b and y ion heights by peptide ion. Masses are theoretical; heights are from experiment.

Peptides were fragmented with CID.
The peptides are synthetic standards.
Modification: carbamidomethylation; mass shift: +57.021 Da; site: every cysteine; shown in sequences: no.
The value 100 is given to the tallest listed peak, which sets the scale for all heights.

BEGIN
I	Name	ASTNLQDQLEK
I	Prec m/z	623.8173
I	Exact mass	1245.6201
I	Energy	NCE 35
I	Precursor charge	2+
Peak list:
260.12 2 (b3), 276.16 16 (y2), 374.17 4 (b4), 389.24 23 (y3), 437.24 3 (y7^2), 487.25 25 (b5), 494.26 5 (y8^2), 517.30 23 (y4), 544.78 55 (y9^2), 588.30 15 (y10^2),
615.31 100 (b6), 632.33 46 (y5), 730.34 13 (b7), 760.38 80 (y6), 858.40 10 (b8), 873.47 31 (y7), 971.48 17 (b9), 987.51 21 (y8), 1088.56 6 (y9), 1100.52 20 (b10)
END

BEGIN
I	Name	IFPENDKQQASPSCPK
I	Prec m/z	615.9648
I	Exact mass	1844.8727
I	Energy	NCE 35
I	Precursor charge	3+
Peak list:
261.16 9 (b2), 550.77 2 (b9^2), 586.29 5 (b10^2), 588.28 7 (y5), 675.31 4 (y6), 746.35 4 (y7), 793.37 100 (y14^2)
END

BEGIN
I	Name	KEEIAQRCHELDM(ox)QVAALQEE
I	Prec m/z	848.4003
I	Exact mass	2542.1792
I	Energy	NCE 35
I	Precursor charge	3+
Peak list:
258.14 2 (b2), 277.10 2 (y2), 387.19 9 (b3), 405.16 6 (y3), 518.25 5 (y4), 571.31 3 (b5), 576.78 5 (b9^2), 589.28 6 (y5), 660.32 9 (y6), 697.85 8 (b11^2),
699.37 4 (b6), 755.36 21 (b12^2), 759.39 4 (y7), 764.85 3 (y13^2), 828.88 9 (b13^2), 887.45 3 (y8), 892.91 11 (b14^2), 922.92 1 (y15^2), 942.44 50 (b15^2), 977.96 44 (b16^2),
986.95 2 (y16^2), 1013.48 67 (b17^2), 1015.50 7 (b8), 1022.46 3 (y17^2), 1034.48 5 (y9), 1070.02 100 (b18^2), 1079.01 63 (y18^2), 1134.05 93 (b19^2), 1143.53 5 (y19^2), 1149.51 2 (y10),
1152.56 1 (b9), 1198.57 14 (b20^2), 1208.05 10 (y20^2)
END

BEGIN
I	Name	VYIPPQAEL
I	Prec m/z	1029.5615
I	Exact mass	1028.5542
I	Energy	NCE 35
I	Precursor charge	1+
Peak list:
557.29 3 (y5), 654.35 100 (y6), 698.39 2 (b6), 767.43 14 (y7), 769.42 9 (b7), 898.47 10 (b8)
END

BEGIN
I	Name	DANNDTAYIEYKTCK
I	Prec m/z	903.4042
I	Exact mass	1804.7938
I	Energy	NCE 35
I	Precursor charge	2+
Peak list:
301.11 1 (b3), 307.14 7 (y2), 408.19 28 (y3), 415.16 5 (b4), 530.18 15 (b5), 536.29 20 (y4), 588.29 2 (y9^2), 631.23 7 (b6), 638.82 8 (y10^2), 696.33 3 (y11^2),
699.35 67 (y5), 702.27 9 (b7), 750.34 3 (b13^2), 753.35 27 (y12^2), 810.37 65 (y13^2), 828.39 100 (y6), 830.35 15 (b14^2), 845.89 96 (y14^2), 865.33 16 (b8), 941.48 70 (y7),
978.42 14 (b9), 1104.54 96 (y8), 1107.46 12 (b10), 1175.58 56 (y9), 1270.52 8 (b11), 1276.62 78 (y10), 1391.65 24 (y11), 1398.62 2 (b12), 1499.66 11 (b13), 1505.69 8 (y12),
1659.70 6 (b14)
END

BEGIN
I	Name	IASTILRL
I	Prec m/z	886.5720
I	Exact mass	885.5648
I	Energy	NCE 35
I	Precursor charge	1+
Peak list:
373.21 2 (b4), 401.29 1 (y3), 486.29 4 (b5), 514.37 1 (y4), 599.38 1 (b6), 615.42 1 (y5), 702.45 2 (y6), 755.48 26 (b7), 773.49 100 (y7)
END

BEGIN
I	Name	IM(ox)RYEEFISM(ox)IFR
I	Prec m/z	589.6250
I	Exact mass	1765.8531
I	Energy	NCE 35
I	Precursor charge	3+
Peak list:
175.12 3 (y1), 261.13 5 (b2), 291.66 1 (y4^2), 322.19 17 (y2), 335.17 13 (y5^2), 355.17 3 (b5^2), 391.72 12 (y6^2), 417.23 2 (b3), 419.69 8 (b6^2), 435.27 16 (y3),
465.25 6 (y7^2), 493.23 59 (b7^2), 529.77 2 (y8^2), 549.77 52 (b8^2), 580.29 27 (b4), 582.31 17 (y4), 666.80 7 (b10^2), 669.34 100 (y5), 675.82 1 (y10^2), 709.33 9 (b5),
723.34 14 (b11^2), 753.87 3 (y11^2), 782.42 25 (y6), 796.88 5 (b12^2), 827.39 3 (y12^2), 838.38 14 (b6), 929.49 5 (y7), 985.44 26 (b7), 1098.53 8 (b8)
END

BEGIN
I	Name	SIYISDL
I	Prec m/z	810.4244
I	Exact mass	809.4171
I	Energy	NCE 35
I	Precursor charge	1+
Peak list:
247.13 2 (y2), 334.16 8 (y3), 364.19 76 (b3), 447.24 27 (y4), 477.27 92 (b4), 564.30 50 (b5), 610.31 77 (y5), 679.33 100 (b6), 723.39 2 (y6)
END

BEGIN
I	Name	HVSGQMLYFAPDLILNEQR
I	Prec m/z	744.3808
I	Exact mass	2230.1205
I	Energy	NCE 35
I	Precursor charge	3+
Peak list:
303.18 10 (y2), 377.19 7 (b7^2), 432.22 13 (y3), 443.26 3 (y7^2), 458.72 20 (b8^2), 509.25 7 (b5), 532.26 60 (b9^2), 546.26 63 (y4), 549.30 100 (y9^2), 567.77 47 (b10^2),
584.82 23 (y10^2), 616.30 7 (b11^2), 640.29 10 (b6), 658.35 13 (y11^2), 659.35 60 (y5), 673.81 7 (b12^2), 730.36 47 (b13^2), 753.37 23 (b7), 772.43 27 (y6), 786.90 83 (b14^2),
796.43 3 (y13^2), 843.44 87 (b15^2), 861.95 7 (y14^2), 885.52 7 (y7), 900.46 23 (b16^2), 916.43 37 (b8), 964.98 30 (b17^2), 1000.54 7 (y8), 1029.01 10 (b18^2), 1047.54 17 (y18^2),
1063.50 20 (b9), 1097.59 90 (y9), 1134.54 57 (b10), 1168.63 10 (y10), 1315.70 7 (y11)
END

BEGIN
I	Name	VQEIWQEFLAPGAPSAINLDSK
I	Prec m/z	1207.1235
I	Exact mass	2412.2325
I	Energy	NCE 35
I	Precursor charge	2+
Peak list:
576.30 2 (y5), 913.44 2 (b7), 944.50 19 (y9), 1015.54 3 (y10), 1060.51 4 (b8), 1072.56 4 (y11), 1157.59 2 (y21^2), 1169.62 100 (y12), 1173.59 13 (b9), 1240.65 24 (y13),
1244.63 36 (b10), 1353.74 5 (y14), 1469.74 8 (b13), 1500.81 2 (y15), 1629.85 1 (y16), 1837.95 2 (b17)
END

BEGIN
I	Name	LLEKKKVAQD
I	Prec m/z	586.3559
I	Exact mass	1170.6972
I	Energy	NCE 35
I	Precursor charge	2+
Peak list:
227.18 14 (b2), 262.10 3 (y2), 333.14 6 (y3), 356.22 12 (b3), 408.75 5 (y7^2), 420.29 3 (b7^2), 432.21 5 (y4), 455.81 13 (b8^2), 473.27 25 (y8^2), 484.31 6 (b4),
519.84 100 (b9^2), 529.81 36 (y9^2), 560.30 30 (y5), 612.41 4 (b5), 688.40 31 (y6), 740.50 8 (b6), 816.49 30 (y7), 839.57 15 (b7), 910.61 15 (b8), 945.54 22 (y8)
END

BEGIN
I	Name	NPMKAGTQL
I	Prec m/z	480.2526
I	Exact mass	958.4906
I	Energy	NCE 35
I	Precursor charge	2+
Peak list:
212.10 6 (b2), 260.16 4 (y2), 343.14 24 (b3), 350.68 3 (b7^2), 361.21 2 (y3), 374.70 7 (y7^2), 414.71 89 (b8^2), 418.23 4 (y4), 423.23 79 (y8^2), 471.24 100 (b4),
489.27 8 (y5), 542.28 3 (b5), 599.30 10 (b6), 617.36 22 (y6), 700.34 6 (b7), 748.40 13 (y7), 828.40 42 (b8), 845.45 3 (y8)
END